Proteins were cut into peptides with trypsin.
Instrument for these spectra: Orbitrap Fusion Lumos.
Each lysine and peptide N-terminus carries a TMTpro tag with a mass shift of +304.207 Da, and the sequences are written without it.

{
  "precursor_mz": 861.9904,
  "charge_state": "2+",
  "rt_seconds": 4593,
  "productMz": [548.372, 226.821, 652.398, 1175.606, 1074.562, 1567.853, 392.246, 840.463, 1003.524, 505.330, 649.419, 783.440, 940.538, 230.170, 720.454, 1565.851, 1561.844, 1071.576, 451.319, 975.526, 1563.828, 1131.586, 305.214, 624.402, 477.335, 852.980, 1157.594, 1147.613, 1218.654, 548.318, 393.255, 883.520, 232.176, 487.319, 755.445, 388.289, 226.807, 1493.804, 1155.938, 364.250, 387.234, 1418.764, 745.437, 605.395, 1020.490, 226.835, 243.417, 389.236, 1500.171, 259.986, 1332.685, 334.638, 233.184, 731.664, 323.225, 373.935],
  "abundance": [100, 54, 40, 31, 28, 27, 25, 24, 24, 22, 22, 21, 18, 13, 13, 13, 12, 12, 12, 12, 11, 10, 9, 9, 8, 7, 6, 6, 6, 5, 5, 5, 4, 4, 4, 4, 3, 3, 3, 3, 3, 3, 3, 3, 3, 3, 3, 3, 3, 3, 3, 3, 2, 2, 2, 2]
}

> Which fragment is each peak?
305.214 (whole tag); 364.250 (a1+); 392.246 (b1+); 451.319 (y1+); 477.335 (a2+); 487.319 (b2-H2O+); 505.330 (b2+); 548.372 (y2+); 624.402 (a3+); 649.419 (y3+); 652.398 (b3+); 720.454 (y4+); 755.445 (a4+); 783.440 (b4+); 840.463 (b5+); 852.980 (precursor-H2O++); 883.520 (y5+); 940.538 (y6+); 975.526 (a6+); 1003.524 (b6+); 1071.576 (y7+); 1074.562 (b7+); 1147.613 (a8+); 1157.594 (b8-H2O+); 1175.606 (b8+); 1218.654 (y8+)

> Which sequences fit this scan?
SLFMGYATPK (confident, 99%)

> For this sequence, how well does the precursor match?
Calculated m/z 861.9909 implies an error of -0.5 ppm.

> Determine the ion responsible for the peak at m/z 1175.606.
mz=1175.606; ion=b8+; description=the first 8 residues (SLFMGYAT), charge 1+